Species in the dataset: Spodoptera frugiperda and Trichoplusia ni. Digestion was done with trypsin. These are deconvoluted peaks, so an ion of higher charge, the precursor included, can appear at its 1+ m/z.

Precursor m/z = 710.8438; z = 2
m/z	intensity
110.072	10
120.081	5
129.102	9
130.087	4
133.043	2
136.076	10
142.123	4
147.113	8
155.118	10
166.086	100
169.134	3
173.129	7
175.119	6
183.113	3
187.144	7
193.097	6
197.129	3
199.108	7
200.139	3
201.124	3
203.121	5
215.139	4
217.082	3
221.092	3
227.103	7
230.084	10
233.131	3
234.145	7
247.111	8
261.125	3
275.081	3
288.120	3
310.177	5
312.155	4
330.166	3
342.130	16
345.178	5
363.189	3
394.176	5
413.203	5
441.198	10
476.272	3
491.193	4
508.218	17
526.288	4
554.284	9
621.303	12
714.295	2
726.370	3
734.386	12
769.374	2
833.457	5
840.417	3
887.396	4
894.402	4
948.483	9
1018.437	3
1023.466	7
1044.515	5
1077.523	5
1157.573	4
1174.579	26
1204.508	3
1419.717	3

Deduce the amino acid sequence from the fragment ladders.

A precursor at m/z 710.8438 with charge 2+ means a neutral mass of 1419.673 Da.

y series read C-terminus first; origin at water plus a proton (19.018):
y1 147.113: +128.095 = K
y2 234.145: +87.032 = S
y3 394.176: +160.031 = C(+57.02)
y4 508.218: +114.042 = N
y5 621.303: +113.085 = L/I
y6 734.386: +113.083 = L/I
y7 833.457: +99.071 = V
y8 948.483: +115.026 = D
y9 1077.523: +129.040 = E
y10 1174.579: +97.056 = P
Delta (MH+ - last y): 246.10 = a gap consistent with M(+15.99) + V

Combined: [246.10]PEDVLLNC(+57.02)SK. These steps give only the mass of each gap. L = Leu or Ile.

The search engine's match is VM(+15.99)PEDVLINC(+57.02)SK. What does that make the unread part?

VM(+15.99) accounts for the 246.10 gap (calc. 246.104).
Total: 1419.674 Da calculated, 1419.673 Da from the precursor.

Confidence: high, 99%
Fragment annotation:
ion	m/z
y1+	147.113
y2+	234.145
y3+	394.176
y4+	508.218
y5+	621.303
y6+	734.386
y7+	833.457
y8+	948.483
y9+	1077.523
y10+	1174.579
b2+	247.111
y1-H2O+	129.102
y1-NH3+	130.087
y4-NH3+	491.193
b2-CH4SO+	183.113
PED internal	342.130
PEDV internal	441.198
PEDVL internal	554.284
imm(C(cam))	133.043